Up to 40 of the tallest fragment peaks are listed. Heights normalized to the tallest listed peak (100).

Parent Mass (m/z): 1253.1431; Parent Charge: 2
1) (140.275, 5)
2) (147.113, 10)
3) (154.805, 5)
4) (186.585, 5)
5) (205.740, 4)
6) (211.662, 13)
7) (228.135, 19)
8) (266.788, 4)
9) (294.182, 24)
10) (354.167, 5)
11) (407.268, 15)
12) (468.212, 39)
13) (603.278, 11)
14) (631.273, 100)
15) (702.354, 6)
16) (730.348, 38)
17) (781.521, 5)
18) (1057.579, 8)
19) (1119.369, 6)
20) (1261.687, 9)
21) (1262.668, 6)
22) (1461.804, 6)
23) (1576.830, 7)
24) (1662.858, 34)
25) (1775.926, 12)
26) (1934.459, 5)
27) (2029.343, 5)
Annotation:
ion	m/z
y1	147.113
y2	294.182
y3	407.268
y10	1057.579
y12	1261.687
y14	1461.804
y16	1662.858
y17	1775.926
b3	354.167
b4	468.212
b5	631.273
b6	730.348
a5	603.278
internal LN	228.135
Peptide matches:
1. [-17.0265]-QELNYVLSNSLGFGGHNATLIFK, secure, 99%
Monoisotopic mass: 2504.2700 Da
Error: +0.7 ppm
Explained intensity: 82%
Cleavages seen: 11 of 22
From protein: 3-oxoacyl-[acyl-carrier-protein] synthase 2 (fabF, O34340)
Taxon: Bacillus subtilis
Order taken from the database: Q1-L3, S8-N9, S10-L11, G12-F13, G14-L20

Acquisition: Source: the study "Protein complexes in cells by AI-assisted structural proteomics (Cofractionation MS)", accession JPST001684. Material from Bacillus subtilis subsp. subtilis str. 168 was analysed. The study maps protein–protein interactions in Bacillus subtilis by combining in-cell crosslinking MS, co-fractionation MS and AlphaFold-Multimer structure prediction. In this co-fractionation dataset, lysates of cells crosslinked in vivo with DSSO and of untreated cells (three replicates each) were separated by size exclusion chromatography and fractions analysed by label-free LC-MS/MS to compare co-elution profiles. Conditions of this sample: strain: 168. Protease: trypsin. The data come from Q Exactive.